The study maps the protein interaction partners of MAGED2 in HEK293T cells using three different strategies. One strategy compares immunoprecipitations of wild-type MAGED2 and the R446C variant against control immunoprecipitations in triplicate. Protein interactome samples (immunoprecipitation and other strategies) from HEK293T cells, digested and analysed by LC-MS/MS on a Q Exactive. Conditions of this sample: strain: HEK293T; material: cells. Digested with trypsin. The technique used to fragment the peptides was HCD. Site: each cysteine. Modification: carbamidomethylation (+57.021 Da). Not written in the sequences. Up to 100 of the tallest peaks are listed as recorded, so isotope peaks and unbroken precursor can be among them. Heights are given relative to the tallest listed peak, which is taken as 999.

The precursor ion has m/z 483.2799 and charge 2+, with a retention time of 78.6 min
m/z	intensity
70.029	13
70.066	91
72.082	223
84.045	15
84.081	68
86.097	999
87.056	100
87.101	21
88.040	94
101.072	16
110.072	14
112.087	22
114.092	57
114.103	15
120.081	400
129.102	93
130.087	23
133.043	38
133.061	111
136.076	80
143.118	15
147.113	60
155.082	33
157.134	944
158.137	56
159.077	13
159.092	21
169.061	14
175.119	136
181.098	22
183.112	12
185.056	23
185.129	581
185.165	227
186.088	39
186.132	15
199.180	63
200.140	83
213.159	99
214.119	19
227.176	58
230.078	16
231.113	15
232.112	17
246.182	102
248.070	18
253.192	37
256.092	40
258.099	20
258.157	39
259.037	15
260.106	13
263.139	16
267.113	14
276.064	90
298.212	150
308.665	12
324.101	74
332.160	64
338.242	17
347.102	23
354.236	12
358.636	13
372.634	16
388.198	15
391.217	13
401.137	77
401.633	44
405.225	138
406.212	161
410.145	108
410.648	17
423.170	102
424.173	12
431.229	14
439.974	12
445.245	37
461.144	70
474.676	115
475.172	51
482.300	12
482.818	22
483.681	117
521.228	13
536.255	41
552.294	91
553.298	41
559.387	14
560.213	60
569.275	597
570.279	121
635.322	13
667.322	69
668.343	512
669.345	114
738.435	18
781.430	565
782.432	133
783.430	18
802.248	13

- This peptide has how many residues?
  It has 8 residues.

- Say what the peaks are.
  - 86.10: L/I immonium
- 157.13: a2
- 569.28: y4
- 185.13: b2
- 781.43: y6
- 668.34: y5
- 185.17: LV-CO internal
- 72.08: V immonium
- 406.21: y3
- 298.21: b3
- 782.43: y6+i
- 570.28: y4+i
- 669.35: y5+i
- 423.17: VYC internal
- 246.18: y2
- 213.16: LV internal
- 129.10: y1-H2O
- 136.08: Y immonium
- 324.10: YC internal
- 84.08: K-NH3 immonium
- 199.18: LL-CO internal
- 147.11: y1
- 227.18: LL internal
- 158.14: a2+i
- 536.26: LVYC internal
- 133.04: C(cam) immonium
- 130.09: y1-NH3
- 87.10: L/I immonium+i
- 783.43: y6+2i
- 232.11: CV-CO internal
- 263.14: VY internal
- 186.13: b2+i
- 391.22: y6(2+)
- 260.11: CV internal
- 424.17: VYC internal+i

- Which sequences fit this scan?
  - ALLVYCVK | 99%